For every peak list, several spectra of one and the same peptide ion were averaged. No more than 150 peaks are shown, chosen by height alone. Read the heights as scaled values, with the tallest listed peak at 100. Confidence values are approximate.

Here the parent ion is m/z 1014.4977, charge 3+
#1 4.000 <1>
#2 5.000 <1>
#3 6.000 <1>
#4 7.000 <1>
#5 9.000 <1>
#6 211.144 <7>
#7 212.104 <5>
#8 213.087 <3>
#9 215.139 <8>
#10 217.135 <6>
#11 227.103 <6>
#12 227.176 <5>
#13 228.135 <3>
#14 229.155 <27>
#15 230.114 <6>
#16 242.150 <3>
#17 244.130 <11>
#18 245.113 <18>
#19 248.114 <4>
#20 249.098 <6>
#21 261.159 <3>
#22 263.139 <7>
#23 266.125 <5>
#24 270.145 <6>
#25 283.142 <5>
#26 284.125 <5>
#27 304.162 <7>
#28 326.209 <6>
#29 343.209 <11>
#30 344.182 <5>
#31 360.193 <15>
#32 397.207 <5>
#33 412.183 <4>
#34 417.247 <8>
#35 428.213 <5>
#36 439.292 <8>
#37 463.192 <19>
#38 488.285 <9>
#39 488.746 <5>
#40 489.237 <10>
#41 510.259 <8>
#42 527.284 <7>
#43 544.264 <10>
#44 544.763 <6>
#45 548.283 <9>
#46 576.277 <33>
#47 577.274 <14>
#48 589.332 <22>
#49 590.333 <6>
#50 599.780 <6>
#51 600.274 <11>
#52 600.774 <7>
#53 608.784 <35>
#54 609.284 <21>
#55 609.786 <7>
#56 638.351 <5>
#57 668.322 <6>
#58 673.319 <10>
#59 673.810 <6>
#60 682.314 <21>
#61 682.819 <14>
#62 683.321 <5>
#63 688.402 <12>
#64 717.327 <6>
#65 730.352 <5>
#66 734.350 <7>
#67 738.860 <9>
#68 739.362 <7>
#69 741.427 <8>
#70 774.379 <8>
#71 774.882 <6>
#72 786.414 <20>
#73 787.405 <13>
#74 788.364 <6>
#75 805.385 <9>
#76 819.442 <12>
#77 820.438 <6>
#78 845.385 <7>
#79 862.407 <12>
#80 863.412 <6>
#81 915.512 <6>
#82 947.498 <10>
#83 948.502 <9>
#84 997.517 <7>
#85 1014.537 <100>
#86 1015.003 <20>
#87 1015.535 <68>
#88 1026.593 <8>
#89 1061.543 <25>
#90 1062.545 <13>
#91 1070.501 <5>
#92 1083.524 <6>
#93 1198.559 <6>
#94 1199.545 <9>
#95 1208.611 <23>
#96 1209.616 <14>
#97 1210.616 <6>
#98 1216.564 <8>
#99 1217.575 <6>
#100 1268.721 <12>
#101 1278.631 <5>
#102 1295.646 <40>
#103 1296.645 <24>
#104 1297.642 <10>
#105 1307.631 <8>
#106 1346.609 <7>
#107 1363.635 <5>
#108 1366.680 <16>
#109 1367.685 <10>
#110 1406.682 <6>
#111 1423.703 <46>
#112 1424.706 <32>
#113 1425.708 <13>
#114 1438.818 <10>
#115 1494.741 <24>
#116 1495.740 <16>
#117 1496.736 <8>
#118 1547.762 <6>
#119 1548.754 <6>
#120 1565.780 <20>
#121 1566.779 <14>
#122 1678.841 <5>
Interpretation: QHPELEAGPQEFLAAGASFNQMVTALER
Estimated probability: 0.99
Other candidates: nothing close
Modified residues: none
Formula: C133H205N37O43S
Matched intensity: 58%
Bonds covered: 21 of 27
Species: Escherichia coli
Residues whose order the peaks leave open: Q1-H2, P3-E6, P9-Q10, E27-R28
Assignments: 304.162 = y2, 417.247 = y3, 488.285 = y4, 589.332 = y5, 688.402 = y6, 819.442 = y7, 947.498 = y8, 1061.543 = y9, 1208.611 = y10, 1295.646 = y11, 1366.680 = y12, 1423.703 = y13, 1494.741 = y14, 1565.780 = y15, 266.125 = b2, 734.350 = b6, 805.385 = b7, 862.407 = b8, 544.264 = b10^2, 1216.564 = b11, 608.784 = b11^2, 1363.635 = b12, 682.314 = b12^2, 738.860 = b13^2, 1547.762 = b14, 774.379 = b14^2, 1406.682 = y13-NH3, 1548.754 = y15-NH3, 248.114 = b2-H2O, 249.098 = b2-NH3, 717.327 = b6-NH3, 788.364 = b7-NH3, 845.385 = b8-NH3, 1070.501 = b10-NH3, 1198.559 = b11-H2O, 1199.545 = b11-NH3, 599.780 = b11-H2O^2, 600.274 = b11-NH3^2, 1346.609 = b12-NH3, 673.319 = b12-H2O^2, 673.810 = b12-NH3^2, 730.352 = b13-NH3^2, 227.103 = int. PE, 261.159 = int. FL, 283.142 = int. GPQ, 412.183 = int. GPQE, 544.763 = b10^2 M+1, 590.333 = y5 M+1, 600.774 = b11-NH3^2 M+1, 609.284 = b11^2 M+1, 609.786 = b11^2 M+2, 682.819 = b12^2 M+1, 683.321 = b12^2 M+2, 739.362 = b13^2 M+1, 774.882 = b14^2 M+1, 820.438 = y7 M+1, 863.412 = b8 M+1, 948.502 = y8 M+1, 1062.545 = y9 M+1, 1209.616 = y10 M+1, 1210.616 = y10 M+2, 1217.575 = b11 M+1, 1296.645 = y11 M+1, 1297.642 = y11 M+2, 1367.685 = y12 M+1, 1424.706 = y13 M+1, 1425.708 = y13 M+2, 1495.740 = y14 M+1, 1496.736 = y14 M+2, 1566.779 = y15 M+1

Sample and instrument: The sample derives from Escherichia coli. Fragmentation type: HCD.